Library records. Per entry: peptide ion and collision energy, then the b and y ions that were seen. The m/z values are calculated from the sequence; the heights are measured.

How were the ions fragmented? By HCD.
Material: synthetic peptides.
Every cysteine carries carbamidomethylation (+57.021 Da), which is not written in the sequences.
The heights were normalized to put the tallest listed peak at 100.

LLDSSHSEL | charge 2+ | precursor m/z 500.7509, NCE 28
132.1019	11	y(1)
227.1754	28	b(2)
342.2024	5	b(3)
435.2036	3	b(8)++
444.2089	3	y(8)++
485.2354	9	y(4)
572.2675	5	y(5)
659.2995	15	y(6)
774.3264	100	y(7)
887.4105	28	y(8)

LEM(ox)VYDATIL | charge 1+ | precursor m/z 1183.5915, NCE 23
390.1693	12	b(3)
489.2378	21	b(4)
652.3011	29	b(5)
695.3610	8	y(6)
767.3280	38	b(6)
838.3651	75	b(7)
939.4128	100	b(8)
941.4648	4	y(8)
1052.4968	81	b(9)

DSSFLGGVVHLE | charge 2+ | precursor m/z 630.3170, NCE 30
148.0604	3	y(1)
203.0663	9	b(2)
261.1445	3	y(2)
290.0983	13	b(3)
398.2034	38	y(3)
412.2372	3	y(8)++
437.1667	13	b(4)
497.2718	12	y(4)
550.2507	5	b(5)
596.3402	3	y(5)
607.2722	1	b(6)
653.3617	16	y(6)
710.3832	100	y(7)
823.4672	50	y(8)
970.5356	12	y(9)
1057.5676	6	y(10)

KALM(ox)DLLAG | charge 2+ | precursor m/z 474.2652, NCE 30
147.0764	64	y(2)
200.1394	1	b(2)
260.1605	4	y(3)
288.1465	6	b(5)++
313.2234	2	b(3)
344.6885	11	b(6)++
401.2306	3	b(7)++
436.7491	2	b(8)++
460.2588	3	b(4)
575.2858	36	b(5)
688.3698	87	b(6)
801.4539	100	b(7)
872.4910	2	b(8)

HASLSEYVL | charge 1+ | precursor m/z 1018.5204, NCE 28
209.1033	25	b(2)
296.1353	12	b(3)
409.2194	16	b(4)
496.2514	16	b(5)
625.2940	34	b(6)
788.3574	79	b(7)
887.4258	100	b(8)

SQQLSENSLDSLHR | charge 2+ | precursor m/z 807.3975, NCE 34
175.1190	39	y(1)
216.0979	67	b(2)
312.1779	20	y(2)
344.1565	53	b(3)
425.2619	8	y(3)
457.2405	12	b(4)
512.2939	59	y(4)
544.2725	3	b(5)
627.3209	20	y(5)
740.4050	13	y(6)
827.4370	29	y(7)
941.4799	38	y(8)
1070.5225	27	y(9)
1157.5546	100	y(10)
1270.6385	46	y(11)
1398.6971	14	y(12)

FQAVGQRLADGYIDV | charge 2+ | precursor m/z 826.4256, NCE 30
118.0863	6	y(1)
233.1132	40	y(2)
276.1343	100	b(2)
346.1973	14	y(3)
347.1714	74	b(3)
446.2398	10	b(4)
450.7561	2	b(8)++
503.2613	2	b(5)
543.7881	5	b(10)++
572.2989	15	b(11)++
631.3198	13	b(6)
653.8306	11	b(12)++
710.3726	2	b(13)++
767.8860	4	b(14)++
787.4210	9	b(7)
900.5050	9	b(8)
971.5421	21	b(9)
1021.5313	5	y(9)
1086.5691	28	b(10)
1143.5906	27	b(11)
1149.5898	4	y(10)
1206.6113	38	y(11)
1305.6797	17	y(12)
1306.6538	70	b(12)
1376.7168	35	y(13)
1419.7379	11	b(13)
1534.7649	3	b(14)

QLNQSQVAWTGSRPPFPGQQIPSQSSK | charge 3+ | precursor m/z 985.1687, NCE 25
225.1214	2	y(4)++
242.1499	15	b(2)
321.1768	5	y(3)
356.1928	14	b(3)
484.2514	6	b(4)
571.2834	7	b(5)
633.3203	46	y(6)
749.3884	16	y(14)++
798.4105	7	b(7)
827.4390	7	y(15)++
869.4476	4	b(8)
870.9550	6	y(16)++
899.4658	42	y(17)++
949.9896	54	y(18)++
1043.0293	71	y(19)++
1055.5269	4	b(9)
1078.5479	100	y(20)++
1128.0820	48	y(21)++
1156.5957	16	y(11)
1192.1113	27	y(22)++
1235.6273	39	y(23)++
1299.6566	12	y(24)++
1300.6281	6	b(12)
1356.6781	44	y(25)++
1413.2201	4	y(26)++
1497.7697	8	y(14)